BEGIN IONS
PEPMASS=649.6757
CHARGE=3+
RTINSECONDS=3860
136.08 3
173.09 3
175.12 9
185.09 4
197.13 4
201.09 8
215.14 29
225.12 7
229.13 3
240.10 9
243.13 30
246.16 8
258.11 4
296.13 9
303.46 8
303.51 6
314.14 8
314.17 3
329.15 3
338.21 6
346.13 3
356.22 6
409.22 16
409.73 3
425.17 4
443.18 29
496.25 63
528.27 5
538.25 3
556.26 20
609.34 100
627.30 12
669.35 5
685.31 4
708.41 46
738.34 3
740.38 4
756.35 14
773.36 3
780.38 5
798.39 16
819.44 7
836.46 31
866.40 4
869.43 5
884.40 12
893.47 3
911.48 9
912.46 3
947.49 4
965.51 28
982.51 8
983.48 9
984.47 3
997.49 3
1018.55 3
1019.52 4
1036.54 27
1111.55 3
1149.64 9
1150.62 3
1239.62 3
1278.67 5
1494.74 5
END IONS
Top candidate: ELLPSEELAEQVLSYAR
Est. probability: 99%
Modified residues: none | Chemical formula: C86H139N21O30 | Monoisotopic mass: 1945.9997 Da | Protein: 26S proteasome non-ATPase regulatory subunit 8 (Rpn12, Q9V436) | Residues: 242-258 | Taxon: Drosophila melanogaster | Order taken from the database: E1-L2, S5-E6
Peak identities: imm. Y = 136.08 | internal AE-CO = 173.09 | y1 = 175.12 | internal PS = 185.09 | internal AE = 201.09 | a2 = 215.14 | b2-H2O = 225.12 | y2-NH3 = 229.13 | internal EQ-H2O = 240.10 | b2 = 243.13 | y2 = 246.16 | internal EQ = 258.11 | internal PSE-H2O = 296.13 | internal PSE = 314.14 | internal ELA = 314.17 | internal AEQ = 329.15 | b3-H2O = 338.21 | internal SEE = 346.13 | b3 = 356.22 | y3 = 409.22 | y7-H2O²⁺ = 409.73 | internal PSEE = 443.18 | y4 = 496.25 | internal PSEEL = 556.26 | y5 = 609.34 | internal PSEELA = 627.30 | b6 = 669.35 | y6 = 708.41 | b7-H2O = 780.38 | b7 = 798.39 | y7-NH3 = 819.44 | y7 = 836.46 | b8-H2O = 893.47 | b8 = 911.48 | y8-H2O = 947.49 | y8 = 965.51 | b9 = 982.51 | y9-NH3 = 1019.52 | y9 = 1036.54 | b10 = 1111.55 | y10 = 1149.64 | b11 = 1239.62 | y11 = 1278.67 | y13 = 1494.74

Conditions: Origin (species): Drosophila melanogaster. Sample details: material: cultured cells; medium: Schneider's Drosophila medium; time: 48 h. Protein digestion was performed with trypsin. Measured on Q Exactive HF (HCD).